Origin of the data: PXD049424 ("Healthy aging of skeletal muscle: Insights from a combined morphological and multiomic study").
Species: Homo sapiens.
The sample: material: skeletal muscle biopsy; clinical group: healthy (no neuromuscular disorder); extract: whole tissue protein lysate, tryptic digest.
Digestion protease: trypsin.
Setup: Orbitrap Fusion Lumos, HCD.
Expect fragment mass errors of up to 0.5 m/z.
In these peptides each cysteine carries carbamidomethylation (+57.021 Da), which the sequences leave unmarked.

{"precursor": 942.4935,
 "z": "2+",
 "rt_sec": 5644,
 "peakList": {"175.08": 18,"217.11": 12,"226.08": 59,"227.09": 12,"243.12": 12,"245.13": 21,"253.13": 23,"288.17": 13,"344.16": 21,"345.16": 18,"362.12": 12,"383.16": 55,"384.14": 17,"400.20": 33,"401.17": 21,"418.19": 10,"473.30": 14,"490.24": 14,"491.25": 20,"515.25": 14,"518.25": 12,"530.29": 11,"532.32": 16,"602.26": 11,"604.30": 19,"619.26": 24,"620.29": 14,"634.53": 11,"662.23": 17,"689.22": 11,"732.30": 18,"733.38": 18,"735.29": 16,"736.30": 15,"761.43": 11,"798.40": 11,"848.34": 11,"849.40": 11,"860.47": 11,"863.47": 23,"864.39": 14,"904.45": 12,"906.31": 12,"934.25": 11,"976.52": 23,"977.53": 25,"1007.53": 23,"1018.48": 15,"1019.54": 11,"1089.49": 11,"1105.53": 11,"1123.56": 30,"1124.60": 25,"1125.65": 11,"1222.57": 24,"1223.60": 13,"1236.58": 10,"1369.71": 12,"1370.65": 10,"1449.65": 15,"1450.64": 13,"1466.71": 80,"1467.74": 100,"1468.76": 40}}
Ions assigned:
mz,ion
362.12,y3
490.24,y4
619.26,y5
732.30,y6
863.47,y7
976.52,y8
1123.56,y9
1222.57,y10
1369.71,y11
1466.71,y12
418.19,b3
515.25,b4
662.23,b5
761.43,b6
344.16,y3-H2O
602.26,y5-NH3
1105.53,y9-H2O
1449.65,y12-NH3
245.13,b2-NH3
400.20,b3-H2O
864.39,y7 isotope
1124.60,y9 isotope
1223.60,y10 isotope
1370.65,y11 isotope
1450.64,y12-NH3 isotope
Top candidate: FNK[+27.9949]PFVFLMIEQNTK 60% / [+27.9949]-FNKPFVFLMIEQNTK 25%
Species: Homo sapiens